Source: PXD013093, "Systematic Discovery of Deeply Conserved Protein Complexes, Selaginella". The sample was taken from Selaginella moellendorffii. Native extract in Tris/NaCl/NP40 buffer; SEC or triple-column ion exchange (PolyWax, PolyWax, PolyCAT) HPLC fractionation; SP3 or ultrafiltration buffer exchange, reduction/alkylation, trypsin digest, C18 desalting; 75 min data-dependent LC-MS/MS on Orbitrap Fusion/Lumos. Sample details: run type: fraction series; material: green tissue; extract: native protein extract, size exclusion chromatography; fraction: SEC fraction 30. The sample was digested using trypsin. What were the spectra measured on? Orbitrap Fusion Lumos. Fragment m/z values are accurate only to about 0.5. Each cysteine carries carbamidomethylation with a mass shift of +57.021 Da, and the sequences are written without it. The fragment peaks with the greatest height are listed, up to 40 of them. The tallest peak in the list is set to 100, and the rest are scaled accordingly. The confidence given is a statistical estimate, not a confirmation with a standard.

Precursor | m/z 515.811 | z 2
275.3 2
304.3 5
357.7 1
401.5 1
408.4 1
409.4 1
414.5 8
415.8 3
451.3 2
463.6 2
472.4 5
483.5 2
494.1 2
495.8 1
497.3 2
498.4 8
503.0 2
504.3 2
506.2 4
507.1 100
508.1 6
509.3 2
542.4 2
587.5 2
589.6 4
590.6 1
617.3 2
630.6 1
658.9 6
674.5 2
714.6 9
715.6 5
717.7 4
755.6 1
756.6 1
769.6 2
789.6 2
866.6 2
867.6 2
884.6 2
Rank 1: EAIKEVITK
How sure: 95%
Alternatives: none found
Chemical formula: C46H83N11O15
Monoisotopic mass: 1029.6070 Da
Cleavages seen: 2 of 8
Stretches of unproven order: E1-I3, E5-K9
Fragment matches: 414.5 -> a(4); 507.1 -> precursor-H2O++; 589.6 -> y(5); 590.6 -> y(5) 13C; 717.7 -> y(6); 867.6 -> b(8)-NH3